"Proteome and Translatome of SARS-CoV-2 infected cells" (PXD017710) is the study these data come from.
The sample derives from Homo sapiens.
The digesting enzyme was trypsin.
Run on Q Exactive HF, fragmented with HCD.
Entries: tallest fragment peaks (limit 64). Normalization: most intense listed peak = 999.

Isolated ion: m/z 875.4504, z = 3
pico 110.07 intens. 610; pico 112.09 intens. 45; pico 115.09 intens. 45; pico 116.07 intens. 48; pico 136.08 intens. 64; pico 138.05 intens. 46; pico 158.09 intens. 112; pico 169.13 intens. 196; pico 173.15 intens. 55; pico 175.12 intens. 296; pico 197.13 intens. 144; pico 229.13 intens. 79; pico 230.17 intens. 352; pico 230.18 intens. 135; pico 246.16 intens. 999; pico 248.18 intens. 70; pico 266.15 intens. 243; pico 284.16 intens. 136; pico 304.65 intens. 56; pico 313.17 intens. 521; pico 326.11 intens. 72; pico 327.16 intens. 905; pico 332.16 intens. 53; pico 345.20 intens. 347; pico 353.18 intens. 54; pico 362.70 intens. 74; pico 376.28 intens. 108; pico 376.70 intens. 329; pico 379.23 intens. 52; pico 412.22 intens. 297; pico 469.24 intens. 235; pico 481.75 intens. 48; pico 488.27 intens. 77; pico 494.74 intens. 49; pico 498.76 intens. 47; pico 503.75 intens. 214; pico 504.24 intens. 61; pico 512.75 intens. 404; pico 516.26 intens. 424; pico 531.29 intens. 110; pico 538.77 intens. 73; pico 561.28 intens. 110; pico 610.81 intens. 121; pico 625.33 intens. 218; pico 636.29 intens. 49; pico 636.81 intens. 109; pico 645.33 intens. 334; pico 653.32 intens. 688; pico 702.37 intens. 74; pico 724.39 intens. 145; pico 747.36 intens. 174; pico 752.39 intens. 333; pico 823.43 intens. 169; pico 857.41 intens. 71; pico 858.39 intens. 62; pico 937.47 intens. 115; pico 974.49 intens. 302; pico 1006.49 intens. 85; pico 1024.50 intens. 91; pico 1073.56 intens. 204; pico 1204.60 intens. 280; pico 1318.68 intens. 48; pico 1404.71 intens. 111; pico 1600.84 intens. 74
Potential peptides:
- [+229.1629]-N[+0.9840]GNHVANSPVSIMVVQSEIGDAR, 98%
Elemental formula: C107[13C]4H183N32[15N]O38S
Precursor error: +2.5 ppm
Bond coverage: 16 of 22
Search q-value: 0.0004
Protein: Filamin-B (FLNB, O75369)
Residues whose order the peaks leave open: G2-N3, S11-I12, V15-Q16, S17-E18, I19-D21
Annotation: 110.07 Imm-H | 112.09 Imm-R-NH3 | 158.09 y1-NH3+ | 169.13 PV-CO internal | 175.12 y1+ | 197.13 PV internal | 229.13 y2-NH3+ | 230.17 intact tag | 246.16 y2+ | 266.15 y5++ | 284.16 SPV internal | 327.16 b4++ | 332.16 SIM internal | 345.20 b1+ | 376.70 b5++ | 412.22 b6++ | 469.24 b7++ | 488.27 a3+ | 503.75 b8-H2O++ | 504.24 b8-NH3++ | 512.75 b8++ | 516.26 b3+ | 531.29 y5+ | 561.28 b9++ | 610.81 b10++ | 625.33 a4+ | 636.29 b4-NH3+ | 645.33 b11-H2O++ | 653.32 b4+ | 724.39 a5+ | 747.36 y7+ | 752.39 b5+ | 823.43 b6+ | 857.41 y8-H2O+ | 858.39 y8-NH3+ | 937.47 b7+ | 974.49 y9+ | 1006.49 b8-H2O+ | 1024.50 b8+ | 1073.56 y10+ | 1204.60 y11+ | 1404.71 y13+ | 1600.84 y15+